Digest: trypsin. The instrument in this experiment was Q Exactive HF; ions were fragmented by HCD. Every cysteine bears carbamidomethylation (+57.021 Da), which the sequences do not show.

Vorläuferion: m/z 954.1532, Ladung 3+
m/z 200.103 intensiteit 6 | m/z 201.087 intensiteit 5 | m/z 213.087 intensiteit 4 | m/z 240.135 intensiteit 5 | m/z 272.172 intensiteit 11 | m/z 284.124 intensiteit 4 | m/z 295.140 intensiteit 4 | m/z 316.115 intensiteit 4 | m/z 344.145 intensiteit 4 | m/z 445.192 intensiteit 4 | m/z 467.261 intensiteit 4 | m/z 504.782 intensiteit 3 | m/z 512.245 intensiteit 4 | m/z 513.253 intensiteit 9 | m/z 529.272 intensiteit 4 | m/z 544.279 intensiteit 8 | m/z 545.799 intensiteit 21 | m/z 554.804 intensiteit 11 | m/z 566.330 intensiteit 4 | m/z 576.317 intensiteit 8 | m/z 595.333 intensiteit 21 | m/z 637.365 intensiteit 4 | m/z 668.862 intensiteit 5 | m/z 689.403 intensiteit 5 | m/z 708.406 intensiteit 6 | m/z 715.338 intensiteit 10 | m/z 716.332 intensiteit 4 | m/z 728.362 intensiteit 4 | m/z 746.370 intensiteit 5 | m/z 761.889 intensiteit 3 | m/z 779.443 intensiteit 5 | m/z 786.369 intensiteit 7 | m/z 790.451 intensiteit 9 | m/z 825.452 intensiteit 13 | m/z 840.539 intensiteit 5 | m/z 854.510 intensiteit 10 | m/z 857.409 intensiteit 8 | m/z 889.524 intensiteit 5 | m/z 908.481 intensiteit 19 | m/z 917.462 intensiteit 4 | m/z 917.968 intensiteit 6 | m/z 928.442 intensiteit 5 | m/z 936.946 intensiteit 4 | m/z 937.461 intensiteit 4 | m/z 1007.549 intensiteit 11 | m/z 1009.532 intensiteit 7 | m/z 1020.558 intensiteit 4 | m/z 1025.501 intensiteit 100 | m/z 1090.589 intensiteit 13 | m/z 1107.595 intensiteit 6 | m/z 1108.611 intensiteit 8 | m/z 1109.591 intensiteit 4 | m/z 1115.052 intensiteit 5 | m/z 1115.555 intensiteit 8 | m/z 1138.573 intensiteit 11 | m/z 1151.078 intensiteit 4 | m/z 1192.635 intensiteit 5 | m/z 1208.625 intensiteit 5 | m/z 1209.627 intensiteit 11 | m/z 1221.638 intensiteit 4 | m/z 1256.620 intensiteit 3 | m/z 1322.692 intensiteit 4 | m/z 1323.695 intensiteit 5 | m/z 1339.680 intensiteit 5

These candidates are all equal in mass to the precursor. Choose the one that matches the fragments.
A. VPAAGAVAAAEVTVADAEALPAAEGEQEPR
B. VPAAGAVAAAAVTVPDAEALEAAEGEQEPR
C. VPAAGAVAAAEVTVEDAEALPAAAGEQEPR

Option C.

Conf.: confident, 99%
Peak labels: [(200.103, "internal-AAG"), (201.087, "internal-AE"), (240.135, "internal-PAA"), (272.172, "y2"), (316.115, "internal-EDA"), (344.145, "internal-VED"), (445.192, "internal-TVED"), (467.261, "b6"), (512.245, "y4-17"), (513.253, "y10^2+"), (529.272, "y4"), (566.330, "b7"), (637.365, "b8"), (708.406, "b9"), (715.338, "y6"), (779.443, "b10"), (786.369, "y7"), (857.409, "y8"), (908.481, "b11"), (928.442, "y9"), (1007.549, "b12"), (1025.501, "y10"), (1090.589, "b13-18"), (1108.611, "b13"), (1138.573, "y11"), (1209.627, "y12")]